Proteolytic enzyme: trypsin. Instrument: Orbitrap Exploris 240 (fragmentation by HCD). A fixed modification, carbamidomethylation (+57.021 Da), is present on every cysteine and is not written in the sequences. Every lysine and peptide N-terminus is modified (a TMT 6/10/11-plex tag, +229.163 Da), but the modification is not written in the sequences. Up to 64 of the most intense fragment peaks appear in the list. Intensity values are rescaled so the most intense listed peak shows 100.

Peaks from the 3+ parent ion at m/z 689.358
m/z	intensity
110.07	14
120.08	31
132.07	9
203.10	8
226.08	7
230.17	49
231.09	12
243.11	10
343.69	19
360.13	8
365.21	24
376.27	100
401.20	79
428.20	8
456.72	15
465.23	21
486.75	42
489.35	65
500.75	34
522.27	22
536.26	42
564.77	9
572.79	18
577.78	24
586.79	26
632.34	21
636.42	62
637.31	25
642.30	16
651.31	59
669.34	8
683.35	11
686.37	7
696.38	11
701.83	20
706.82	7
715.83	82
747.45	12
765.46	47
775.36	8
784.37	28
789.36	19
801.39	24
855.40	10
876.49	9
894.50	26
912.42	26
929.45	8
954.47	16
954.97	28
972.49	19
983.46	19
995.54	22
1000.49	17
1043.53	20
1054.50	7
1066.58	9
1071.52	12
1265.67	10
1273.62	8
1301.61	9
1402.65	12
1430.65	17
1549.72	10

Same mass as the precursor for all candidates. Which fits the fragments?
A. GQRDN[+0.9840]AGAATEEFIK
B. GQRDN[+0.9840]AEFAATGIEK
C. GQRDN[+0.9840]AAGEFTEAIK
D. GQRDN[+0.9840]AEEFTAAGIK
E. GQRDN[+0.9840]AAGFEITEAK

A fits best. Compare the matched b and y ions: 24 for A, 6 for B, 11 for C, 8 for D and 9 for E.

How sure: 99%
Assignments: 120.08 [immonium F] | 203.10 [int(TE-CO)] | 230.17 [intact tag] | 231.09 [int(TE)] | 343.69 [b4++] | 360.13 [int(TEE)] | 376.27 [y1] | 401.20 [b5++] | 428.20 [b6-NH3++] | 456.72 [b7-NH3++] | 465.23 [b7++] | 489.35 [y2] | 500.75 [b8++] | 536.26 [b9++] | 577.78 [b10-H2O++] | 586.79 [b10++] | 636.42 [y3] | 642.30 [b11-H2O++] | 651.31 [b11++] | 669.34 [b4-NH3] | 683.35 [prec-H2O+++] | 686.37 [b4] | 706.82 [b12-H2O++] | 715.83 [b12++] | 747.45 [y4-H2O] | 765.46 [y4] | 784.37 [b5-NH3] | 789.36 [b13++] | 801.39 [b5] | 855.40 [b6-NH3] | 876.49 [y5-H2O] | 894.50 [y5] | 912.42 [b7-NH3] | 929.45 [b7] | 972.49 [a8] | 983.46 [b8-NH3] | 995.54 [y6] | 1000.49 [b8] | 1043.53 [a9] | 1054.50 [b9-NH3] | 1066.58 [y7] | 1071.52 [b9] | 1265.67 [y10] | 1301.61 [b11] | 1402.65 [a12] | 1430.65 [b12]